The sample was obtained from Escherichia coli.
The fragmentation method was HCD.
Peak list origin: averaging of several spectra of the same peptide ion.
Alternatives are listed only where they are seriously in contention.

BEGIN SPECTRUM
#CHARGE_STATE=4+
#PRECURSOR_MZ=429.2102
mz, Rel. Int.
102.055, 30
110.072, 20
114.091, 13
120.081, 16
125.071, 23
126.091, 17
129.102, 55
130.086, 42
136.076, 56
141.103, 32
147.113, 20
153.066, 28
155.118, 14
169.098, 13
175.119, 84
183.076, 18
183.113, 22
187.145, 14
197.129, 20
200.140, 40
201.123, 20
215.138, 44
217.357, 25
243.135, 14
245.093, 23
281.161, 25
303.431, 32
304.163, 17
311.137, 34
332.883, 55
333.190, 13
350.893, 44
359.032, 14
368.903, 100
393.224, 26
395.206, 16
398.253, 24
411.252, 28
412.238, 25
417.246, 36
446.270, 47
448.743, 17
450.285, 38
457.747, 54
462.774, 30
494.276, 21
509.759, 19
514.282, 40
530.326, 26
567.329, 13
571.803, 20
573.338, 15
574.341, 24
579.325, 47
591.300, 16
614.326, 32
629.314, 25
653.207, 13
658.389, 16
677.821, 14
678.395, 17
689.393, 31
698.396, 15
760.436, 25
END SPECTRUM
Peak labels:
| m/z | ion |
|---|---|
| 175.119 | y1 |
| 494.276 | y3 |
| 393.224 | y5^2 |
| 457.747 | y6^2 |
| 514.282 | y7^2 |
| 571.803 | y8^2 |
| 629.314 | y9^2 |
| 448.743 | y6-H2O^2 |
| 677.821 | y10-NH3^2 |
| 200.140 | a2 |
| 102.055 | immonium E |
| 136.076 | immonium Y |
Possible sequences:
#1 NLDNDDIEYKYRR, probability 0.99
Elemental formula: C73H112N22O26; Monoisotopic mass: 1712.8118 Da; Explained intensity: 24%; Protein match: Proline--tRNA ligase (proS, P16659); Order taken from the database: N1-N4, Y9-K10, Y11-R12